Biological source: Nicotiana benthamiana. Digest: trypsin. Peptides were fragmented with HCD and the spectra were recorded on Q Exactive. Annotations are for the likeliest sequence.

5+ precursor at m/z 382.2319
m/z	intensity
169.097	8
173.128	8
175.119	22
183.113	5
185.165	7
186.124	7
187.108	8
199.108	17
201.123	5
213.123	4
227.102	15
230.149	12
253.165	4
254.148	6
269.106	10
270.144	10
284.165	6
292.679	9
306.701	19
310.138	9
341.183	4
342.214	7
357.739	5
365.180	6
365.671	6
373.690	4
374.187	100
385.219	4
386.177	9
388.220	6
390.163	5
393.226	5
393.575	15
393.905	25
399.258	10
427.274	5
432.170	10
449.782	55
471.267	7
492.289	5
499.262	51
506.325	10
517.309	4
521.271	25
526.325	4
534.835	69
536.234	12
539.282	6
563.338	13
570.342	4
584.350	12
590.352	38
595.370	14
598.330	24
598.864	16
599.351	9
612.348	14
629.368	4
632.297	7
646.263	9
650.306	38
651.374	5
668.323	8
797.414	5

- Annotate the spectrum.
  175.119: y1 +R, 306.701: y5++, 399.258: y6++ +K[Carbamidomethyl], 449.782: y7++ +T, 506.325: y8++ +I, 534.835: y9++ +G, 598.864: y10++ +Q, 598.330: b5, 427.274: y3-NH3, 595.370: y5-NH3, 526.325: y9-NH3++, 590.352: y10-NH3++, 185.165: a2, 385.219: LRD internal, 386.177: RDN internal, 499.262: LRDN internal

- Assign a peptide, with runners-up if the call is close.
  VLRDNIQGITK[Carbamidomethyl]PAIRR
Certainty: fairly confident, 90%

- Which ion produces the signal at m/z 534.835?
  m/z 534.835 is labelled y9++, which refers to the last 9 residues (GITKPAIRR), charge 2+.

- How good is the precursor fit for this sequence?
  The computed m/z is 382.2318; the error is therefore +0.3 ppm.

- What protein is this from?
  Histone H4 (LOC104249611, A0A1U7Z0C3, Nicotiana sylvestris), residues 22 to 37 (not unique: other genes encoding it, 8).